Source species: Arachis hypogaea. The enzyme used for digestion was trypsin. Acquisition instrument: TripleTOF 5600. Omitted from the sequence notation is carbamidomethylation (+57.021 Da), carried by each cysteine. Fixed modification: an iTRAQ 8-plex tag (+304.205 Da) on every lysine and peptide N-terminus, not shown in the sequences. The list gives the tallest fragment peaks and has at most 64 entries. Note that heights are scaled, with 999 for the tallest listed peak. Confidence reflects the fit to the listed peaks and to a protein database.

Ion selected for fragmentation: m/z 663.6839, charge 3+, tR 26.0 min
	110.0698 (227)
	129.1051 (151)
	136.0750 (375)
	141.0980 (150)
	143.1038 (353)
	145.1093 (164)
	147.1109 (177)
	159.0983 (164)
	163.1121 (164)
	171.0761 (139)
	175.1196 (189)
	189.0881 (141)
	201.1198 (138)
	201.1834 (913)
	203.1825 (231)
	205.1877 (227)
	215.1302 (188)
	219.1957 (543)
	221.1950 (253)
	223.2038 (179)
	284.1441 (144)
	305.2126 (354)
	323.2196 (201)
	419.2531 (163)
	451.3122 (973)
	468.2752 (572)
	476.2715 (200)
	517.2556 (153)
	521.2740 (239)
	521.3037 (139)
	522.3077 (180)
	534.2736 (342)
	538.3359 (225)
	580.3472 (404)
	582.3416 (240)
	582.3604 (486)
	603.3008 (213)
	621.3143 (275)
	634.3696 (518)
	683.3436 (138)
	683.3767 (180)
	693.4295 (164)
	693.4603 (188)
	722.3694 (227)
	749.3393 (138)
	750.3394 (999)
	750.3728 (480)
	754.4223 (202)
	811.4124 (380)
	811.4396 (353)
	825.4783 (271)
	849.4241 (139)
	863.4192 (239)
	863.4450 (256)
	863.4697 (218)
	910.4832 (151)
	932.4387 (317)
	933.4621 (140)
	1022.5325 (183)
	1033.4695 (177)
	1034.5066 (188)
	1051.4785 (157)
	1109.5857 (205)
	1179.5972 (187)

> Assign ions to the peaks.
y1 451.3122; y2 582.3604; y5 825.4783; b1 419.2531; b2 534.2736; b3 621.3143; b4 750.3728; b5 863.4450; y8-NH3 1109.5857; b2-NH3 517.2556; b3-H2O 603.3008; b6-H2O 932.4387; b6-NH3 933.4621; b7-NH3 1034.5066; a4 722.3694; tag ion 305.2126

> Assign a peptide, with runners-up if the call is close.
NDSELSTLSGVMK
Probability correct: 0.99
Lower-ranked matches: none close

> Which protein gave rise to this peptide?
3-hydroxyisobutyryl-CoA hydrolase (Ahy_A03g014327, A0A445DXE5), residues 381 to 393; the same sequence is also encoded elsewhere (other genes: 1).

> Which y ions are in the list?
y1, y2 and y5.

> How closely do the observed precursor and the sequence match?
A theoretical m/z of 663.6976 puts the error at -20.6 ppm.